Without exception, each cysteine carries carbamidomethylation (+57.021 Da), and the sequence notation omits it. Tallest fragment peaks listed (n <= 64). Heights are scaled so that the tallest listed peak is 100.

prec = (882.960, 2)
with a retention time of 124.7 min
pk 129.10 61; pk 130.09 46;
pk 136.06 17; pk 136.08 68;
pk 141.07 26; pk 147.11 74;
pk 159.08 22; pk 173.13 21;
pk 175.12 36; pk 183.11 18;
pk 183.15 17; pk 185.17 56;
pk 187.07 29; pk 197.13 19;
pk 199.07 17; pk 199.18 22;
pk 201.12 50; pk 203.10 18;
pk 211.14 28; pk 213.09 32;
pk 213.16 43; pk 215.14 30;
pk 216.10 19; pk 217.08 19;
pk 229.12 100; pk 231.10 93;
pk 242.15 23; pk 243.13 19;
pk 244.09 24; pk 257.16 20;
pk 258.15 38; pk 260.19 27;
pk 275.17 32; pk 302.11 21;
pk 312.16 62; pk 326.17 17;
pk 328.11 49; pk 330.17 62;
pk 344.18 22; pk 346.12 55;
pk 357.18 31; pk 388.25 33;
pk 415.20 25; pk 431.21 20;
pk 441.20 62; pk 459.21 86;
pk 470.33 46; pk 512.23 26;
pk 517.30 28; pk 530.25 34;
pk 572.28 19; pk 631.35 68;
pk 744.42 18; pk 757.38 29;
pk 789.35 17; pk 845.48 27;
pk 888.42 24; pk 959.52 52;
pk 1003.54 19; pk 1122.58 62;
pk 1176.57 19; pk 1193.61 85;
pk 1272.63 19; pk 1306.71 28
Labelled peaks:
129.10: y(1)-H2O
130.09: y(1)-NH3
136.08: imm Y
147.11: y(1)
197.13: internal TI-H2O
199.07: internal DT-H2O
201.12: a(2)
203.10: internal TE-CO
213.09: internal TE-H2O
215.14: internal TI
216.10: internal NT
217.08: internal DT
229.12: b(2)
231.10: internal TE
242.15: internal IQ
243.13: internal EI
244.09: internal NE
257.16: y(2)-H2O
258.15: y(2)-NH3
275.17: y(2)
312.16: b(3)-H2O
326.17: internal TEI-H2O
328.11: internal DTE-H2O
330.17: b(3)
344.18: internal TEI
346.12: internal DTE
357.18: internal INE
388.25: y(3)
431.21: a(4)
441.20: b(4)-H2O
459.21: b(4)
517.30: y(4)
631.35: y(5)
744.42: y(6)
845.48: y(7)
959.52: y(8)
1122.58: y(9)
1176.57: y(10)-NH3
1193.61: y(10)
1306.71: y(11)
Best hit: IDTEIAYNTINEIQK [0.99]
Mods: none
Calculated monoisotopic mass: 1763.8941 Da
Backbone bonds with an ion: 13 of 14
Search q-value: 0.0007
Protein match: Conserved plasma membrane protein (CELE_F54F7.6, Q20793)
Protein's organism: Caenorhabditis elegans
Observed mass: 1763.905 Da
Order not shown by the fragments: I1-D2

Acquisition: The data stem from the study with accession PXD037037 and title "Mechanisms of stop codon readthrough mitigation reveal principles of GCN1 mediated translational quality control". The study covers Caenorhabditis elegans and Homo sapiens. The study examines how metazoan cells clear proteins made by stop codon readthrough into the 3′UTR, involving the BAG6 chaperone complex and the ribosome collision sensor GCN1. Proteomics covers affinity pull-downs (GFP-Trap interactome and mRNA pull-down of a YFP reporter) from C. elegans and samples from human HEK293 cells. Worm lysates were used for GFP-Trap or UV-crosslinked biotinylated-probe mRNA pull-down. Bound proteins were digested on-bead with the iST kit (trypsin) and measured label-free on a Q Exactive HF. Proteins were proteolysed with trypsin. Spectra were acquired by HCD fragmentation; the instrument was Q Exactive HF.